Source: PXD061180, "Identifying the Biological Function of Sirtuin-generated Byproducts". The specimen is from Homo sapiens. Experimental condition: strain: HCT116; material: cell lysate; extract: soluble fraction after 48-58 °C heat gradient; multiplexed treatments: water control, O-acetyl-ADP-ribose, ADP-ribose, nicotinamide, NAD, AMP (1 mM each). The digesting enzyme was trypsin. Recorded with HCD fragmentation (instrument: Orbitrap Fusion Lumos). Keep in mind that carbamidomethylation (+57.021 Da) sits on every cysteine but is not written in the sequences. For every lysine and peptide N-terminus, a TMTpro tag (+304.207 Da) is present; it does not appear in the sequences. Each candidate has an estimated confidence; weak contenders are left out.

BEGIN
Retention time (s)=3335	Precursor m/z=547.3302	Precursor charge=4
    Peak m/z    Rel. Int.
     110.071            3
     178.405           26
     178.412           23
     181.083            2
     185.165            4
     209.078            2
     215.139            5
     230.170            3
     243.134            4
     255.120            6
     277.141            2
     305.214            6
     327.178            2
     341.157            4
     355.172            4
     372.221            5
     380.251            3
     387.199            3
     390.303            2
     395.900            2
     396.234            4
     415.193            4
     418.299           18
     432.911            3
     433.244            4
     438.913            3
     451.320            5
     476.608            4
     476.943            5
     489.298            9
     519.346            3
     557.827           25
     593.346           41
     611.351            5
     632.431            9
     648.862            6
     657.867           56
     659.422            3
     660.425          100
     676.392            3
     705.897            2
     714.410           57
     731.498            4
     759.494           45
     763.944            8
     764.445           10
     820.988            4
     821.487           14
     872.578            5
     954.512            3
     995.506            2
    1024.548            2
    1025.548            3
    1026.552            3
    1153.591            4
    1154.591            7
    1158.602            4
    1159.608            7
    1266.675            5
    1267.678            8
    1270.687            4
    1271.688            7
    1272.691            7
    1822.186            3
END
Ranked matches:
* LELVLEAHRPICK	0.99
PTMs: only the fixed ones; Chemical formula: C86[13C]14H170N22[15N]4O25S; Theoretical neutral mass: 2185.2902 Da; Precursor error: +0.7 ppm; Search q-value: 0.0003; Taxon: Homo sapiens; Precursor neutral mass: 2185.292 Da; Order not shown by the fragments: E2-L3, P10-I11
Peak annotations: 110.071 (imm. H), 215.139 (EL-CO internal), 243.134 (EL internal), 305.214 (tag ion), 372.221 (y6+++), 390.303 (a1), 395.900 (y7+++), 418.299 (b1), 438.913 (y8+++), 451.320 (y1), 476.608 (y9+++), 476.943 (y9+++ iso1), 489.298 (y5++), 519.346 (a2), 557.827 (y6++), 593.346 (y7++), 611.351 (y2), 632.431 (a3), 648.862 (y8-H2O++), 657.867 (y8++), 660.425 (b3), 705.897 (y9-NH3++), 714.410 (y9++), 731.498 (a4), 759.494 (b4), 763.944 (y10++), 764.445 (y10++ iso1), 821.487 (y4), 872.578 (b5)